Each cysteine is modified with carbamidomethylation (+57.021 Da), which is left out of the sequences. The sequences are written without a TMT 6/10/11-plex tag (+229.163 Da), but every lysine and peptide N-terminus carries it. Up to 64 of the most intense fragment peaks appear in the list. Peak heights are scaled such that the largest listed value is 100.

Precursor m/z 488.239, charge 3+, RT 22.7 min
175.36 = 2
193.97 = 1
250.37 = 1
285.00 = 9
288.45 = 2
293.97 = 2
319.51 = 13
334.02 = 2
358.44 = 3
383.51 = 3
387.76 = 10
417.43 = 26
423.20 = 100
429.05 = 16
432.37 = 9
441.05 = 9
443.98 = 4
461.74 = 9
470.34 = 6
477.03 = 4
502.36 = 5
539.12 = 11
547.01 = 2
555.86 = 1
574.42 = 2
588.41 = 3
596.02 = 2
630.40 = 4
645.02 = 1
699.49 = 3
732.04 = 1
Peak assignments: 175.36 (y1), 288.45 (y2), 387.76 (y3), 502.36 (y4), 630.40 (y5), 334.02 (b3^2), 417.43 (b4^2), 539.12 (b6^2), 588.41 (b7^2), 699.49 (y6-H3PO4), 285.00 (b3-H3PO4^2), 432.37 (b5-H3PO4^2), 596.02 (b8-H3PO4^2), 358.44 (a1)
Candidate: RLS(ph)S(ph)QDVLR (prob. 99%)
Modified residues: phosphorylation on S3 and phosphorylation on S4
Monoisotopic mass: 1461.6945 Da
Intensity explained: 34%
Source protein: Histone acetyltransferase KAT6A (KAT6A, Q92794)
Position in protein: 1087-1095
Organism: Homo sapiens
Precursor neutral mass: 1461.695 Da

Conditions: Taxon: Homo sapiens. Experimental condition: strain: ALL-5 primary acute lymphoblastic leukemia cells; material: cells (G1 phase, elutriated); health: acute lymphoblastic leukemia; medium: Iscove's Modified Dulbecco's Medium with supplements; extract: phosphopeptide enriched (TiO2 and Fe-NTA). The digesting enzyme was trypsin. Measurements were performed with Orbitrap Fusion Lumos as the instrument. Low-resolution MS/MS; allow 0.5 m/z on fragment masses.